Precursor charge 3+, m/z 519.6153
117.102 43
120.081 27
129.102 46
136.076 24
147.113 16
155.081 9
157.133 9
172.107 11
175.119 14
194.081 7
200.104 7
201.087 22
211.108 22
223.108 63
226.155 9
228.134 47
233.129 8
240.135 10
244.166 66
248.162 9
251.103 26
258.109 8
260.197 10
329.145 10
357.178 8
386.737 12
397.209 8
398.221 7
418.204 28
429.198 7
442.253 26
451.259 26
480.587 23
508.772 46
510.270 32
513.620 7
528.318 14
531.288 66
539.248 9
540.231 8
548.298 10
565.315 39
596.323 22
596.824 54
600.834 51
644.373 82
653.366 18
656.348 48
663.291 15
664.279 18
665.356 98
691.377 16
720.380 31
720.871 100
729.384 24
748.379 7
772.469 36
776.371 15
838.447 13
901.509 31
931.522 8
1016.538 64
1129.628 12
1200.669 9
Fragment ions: 175.12 = y1; 418.20 = y3; 531.29 = y4; 644.37 = y5; 772.47 = y6; 386.74 = y6 2+; 901.51 = y7; 451.26 = y7 2+; 1016.54 = y8; 508.77 = y8 2+; 1129.63 = y9; 565.32 = y9 2+; 1200.67 = y10; 600.83 = y10 2+; 665.36 = y11 2+; 729.38 = y12 2+; 228.13 = b2; 357.18 = b3; 442.25 = y7-H2O 2+; 656.35 = y11-H2O 2+; 720.38 = y12-H2O 2+; 720.87 = y12-NH3 2+; 211.11 = b2-NH3; 201.09 = int. EA; 258.11 = int. QE; 329.15 = int. QEA; 429.20 = int. EAID
ID: VQEAIDEKLLNER - 99%
Mods: none
Calculated monoisotopic mass: 1555.8206 Da
Error: +2.2 ppm
Protein match: ATP-dependent Clp protease proteolytic subunit (clpP, F0RAN7)
Organism: Cellulophaga lytica
Measured neutral mass: 1555.824 Da

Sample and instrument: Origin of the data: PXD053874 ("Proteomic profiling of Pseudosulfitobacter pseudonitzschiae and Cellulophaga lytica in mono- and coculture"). Species in the dataset: Cellulophaga lytica and Pseudosulfitobacter pseudonitzschiae. The sample: material: cells from agar colonies; medium: RMAR agar (1.2% agar). Digestion protease: trypsin. The spectra come from Orbitrap Exploris 480, and fragmentation was by HCD.